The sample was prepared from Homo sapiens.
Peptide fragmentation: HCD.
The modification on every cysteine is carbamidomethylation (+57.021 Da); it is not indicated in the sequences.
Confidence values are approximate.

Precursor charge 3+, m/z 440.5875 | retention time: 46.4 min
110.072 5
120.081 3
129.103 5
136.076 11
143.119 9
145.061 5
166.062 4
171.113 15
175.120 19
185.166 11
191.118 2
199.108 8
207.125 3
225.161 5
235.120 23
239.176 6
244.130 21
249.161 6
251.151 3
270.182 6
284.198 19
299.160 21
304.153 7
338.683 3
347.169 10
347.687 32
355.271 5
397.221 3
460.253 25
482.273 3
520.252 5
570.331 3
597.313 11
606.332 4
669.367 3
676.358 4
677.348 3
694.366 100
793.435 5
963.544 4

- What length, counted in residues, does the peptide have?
  Its length is 13 residues.

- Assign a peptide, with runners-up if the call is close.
  SGVIGLVPHLGDR (almost certain, 99%)

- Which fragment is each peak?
  175.120 y1; 347.169 y3; 460.253 y4; 597.313 y5; 299.160 y5 2+; 694.366 y6; 347.687 y6 2+; 793.435 y7; 397.221 y7 2+; 963.544 y9; 482.273 y9 2+; 145.061 b2; 244.130 b3; 676.358 y6-H2O; 338.683 y6-H2O 2+; 143.119 int. IG-CO; 171.113 int. IG; 207.125 int. PH-CO; 235.120 int. PH; 251.151 int. HL; 270.182 int. GVI; 284.198 int. IGL; 520.252 int. PHLGD; 110.072 imm. H